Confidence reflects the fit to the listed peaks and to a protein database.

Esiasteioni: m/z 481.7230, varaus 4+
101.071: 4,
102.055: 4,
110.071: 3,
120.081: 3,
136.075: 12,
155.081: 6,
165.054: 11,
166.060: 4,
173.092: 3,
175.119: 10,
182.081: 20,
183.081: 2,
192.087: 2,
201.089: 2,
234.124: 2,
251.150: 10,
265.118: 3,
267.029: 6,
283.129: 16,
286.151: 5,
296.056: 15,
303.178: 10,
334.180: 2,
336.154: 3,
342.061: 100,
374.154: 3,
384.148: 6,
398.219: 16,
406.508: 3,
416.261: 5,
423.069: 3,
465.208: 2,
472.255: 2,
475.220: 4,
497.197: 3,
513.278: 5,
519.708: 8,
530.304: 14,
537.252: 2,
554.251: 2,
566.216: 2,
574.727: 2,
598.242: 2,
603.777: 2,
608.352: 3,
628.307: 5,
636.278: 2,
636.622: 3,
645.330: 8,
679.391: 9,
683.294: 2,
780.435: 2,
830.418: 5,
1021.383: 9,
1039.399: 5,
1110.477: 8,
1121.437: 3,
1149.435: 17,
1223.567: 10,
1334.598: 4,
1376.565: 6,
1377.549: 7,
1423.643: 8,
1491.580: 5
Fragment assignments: {"y(1) +R": 175.119, "y(2) +Q": 303.178, "y(3) +L": 416.261, "y(4) +N": 530.304, "y(5) +D": 645.330, "y(9)": 1110.477, "y(10) +L": 1223.567, "y(12) +AE": 1423.643, "y(2)-NH3": 286.151, "y(4)-NH3": 513.278, "y(5)-NH3": 628.307, "y(10)-NH3^2": 603.777, "y(11)-H2O": 1334.598, "b(4)-H2O": 384.148, "b(6)-H2O": 554.251, "b(7)-H2O": 683.294, "b(10)-NH3": 1021.383, "b(11)-NH3": 1149.435, "b(13)-H2O": 1376.565, "b(13)-NH3": 1377.549, "b(14)-NH3": 1491.580, "a(1)": 101.071, "immonium E": 102.055}
Putative peptide: QADSVAELGEQIDNLQR, carrying a calcium ion in place of two protons (+37.947 Da) at an undetermined site (fairly high, 90%)
Precursor neutral mass: 1922.863 Da

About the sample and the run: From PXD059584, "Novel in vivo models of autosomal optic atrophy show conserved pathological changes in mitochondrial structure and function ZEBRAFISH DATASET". organism=Danio rerio. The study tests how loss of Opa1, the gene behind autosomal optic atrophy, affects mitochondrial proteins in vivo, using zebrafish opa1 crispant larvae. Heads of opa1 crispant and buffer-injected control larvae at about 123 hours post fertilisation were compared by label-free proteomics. Conditions of this sample: material: larval heads. Proteolytic enzyme: trypsin. The instrument in this experiment was Q Exactive. Fragment m/z values are singly charged equivalents where a charge could be assigned, and as recorded otherwise.